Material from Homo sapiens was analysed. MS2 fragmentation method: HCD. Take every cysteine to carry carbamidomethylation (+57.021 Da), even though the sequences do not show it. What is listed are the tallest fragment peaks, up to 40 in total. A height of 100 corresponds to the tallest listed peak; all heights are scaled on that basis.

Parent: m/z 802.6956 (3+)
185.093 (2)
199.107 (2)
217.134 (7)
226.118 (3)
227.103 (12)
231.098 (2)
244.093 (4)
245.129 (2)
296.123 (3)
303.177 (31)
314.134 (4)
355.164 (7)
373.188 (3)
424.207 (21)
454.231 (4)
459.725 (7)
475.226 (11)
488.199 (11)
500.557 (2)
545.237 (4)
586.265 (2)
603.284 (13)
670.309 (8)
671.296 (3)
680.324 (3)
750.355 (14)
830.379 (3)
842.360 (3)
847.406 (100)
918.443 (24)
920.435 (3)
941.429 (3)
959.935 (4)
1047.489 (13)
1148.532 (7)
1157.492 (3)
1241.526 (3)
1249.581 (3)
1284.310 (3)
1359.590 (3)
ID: SSSPEPQEVTDTTEAPFQGDQR (confidence 99%)
Error: +1.3 ppm
Share of listed intensity explained: 96%
Taxon: Homo sapiens
Neutral mass: 2405.065 Da
Order not fixed by the main ion series: S1-E5, P6-E8, T10-D11, G19-D20, Q21-R22
Fragment annotation:
185.093  internal-SP
199.107  internal-PE-CO
217.134  internal-PF-CO
226.118  internal-PQ
227.103  internal-PE
231.098  internal-TE
244.093  b3-H2O+
245.129  internal-PF
296.123  internal-SPE-H2O
303.177  y2+
314.134  internal-SPE
355.164  internal-EPQ
373.188  internal-PFQ
424.207  y7++
454.231  internal-PQEV
459.725  y8++
475.226  y4+
488.199  b5+
545.237  internal-PFQGD
603.284  y5+
670.309  internal-PQEVTD
680.324  internal-PEPQEV
750.355  y6+
830.379  y7-NH3+
842.360  b8+
847.406  y7+
918.443  y8+
941.429  b9+
959.935  y17++
1047.489  y9+
1148.532  y10+
1157.492  b11+
1241.526  b12-NH3+
1249.581  y11+
1359.590  b13+